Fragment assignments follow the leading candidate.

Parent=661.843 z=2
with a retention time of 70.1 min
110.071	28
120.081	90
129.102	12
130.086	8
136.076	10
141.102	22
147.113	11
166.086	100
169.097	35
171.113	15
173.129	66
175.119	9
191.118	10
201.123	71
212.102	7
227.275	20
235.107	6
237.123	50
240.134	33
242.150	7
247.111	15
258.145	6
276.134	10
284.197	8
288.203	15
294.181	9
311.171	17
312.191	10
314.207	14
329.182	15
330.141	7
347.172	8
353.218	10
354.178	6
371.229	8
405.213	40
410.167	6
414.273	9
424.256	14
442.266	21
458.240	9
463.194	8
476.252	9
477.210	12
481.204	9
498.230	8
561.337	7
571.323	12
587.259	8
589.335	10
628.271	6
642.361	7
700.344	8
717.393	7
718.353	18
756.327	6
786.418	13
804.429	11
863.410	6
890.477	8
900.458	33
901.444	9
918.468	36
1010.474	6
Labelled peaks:
y1 +F: 166.086
y2 +A: 237.123
y4 +PA: 405.213
b2 +SL: 201.123
b3 +I: 314.207
b4 +G: 371.229
b5 +A: 442.266
b6 +F: 589.335
b8 +AG: 717.393
b9 +S: 804.429
b10 +N: 918.468
y9-H2O: 863.410
b4-H2O: 353.218
b5-H2O: 424.256
b6-H2O: 571.323
b7-H2O: 642.361
b9-H2O: 786.418
b10-H2O: 900.458
b10-NH3: 901.444
a2: 173.129
a5: 414.273
a6: 561.337
a10: 890.477
int PA-CO: 141.102
int PA: 169.097
int IG: 171.113
int NP: 212.102
int PAA: 240.134
int IGA: 242.150
int GAF: 276.134
int LIG: 284.197
int AGSN: 330.141
int GAFA: 347.172
int NPAA: 354.178
immonium F: 120.081
What it could be:
#1 SLIGAFAGSNPAAF	99%
Monoisotopic mass: 1321.6667 Da; Share of listed intensity explained: 72%; Bonds covered: 10 of 13; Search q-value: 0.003; Peptide ends: one end was not made by the enzyme

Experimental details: The peptides result from digestion with trypsin. Fragmentation = HCD.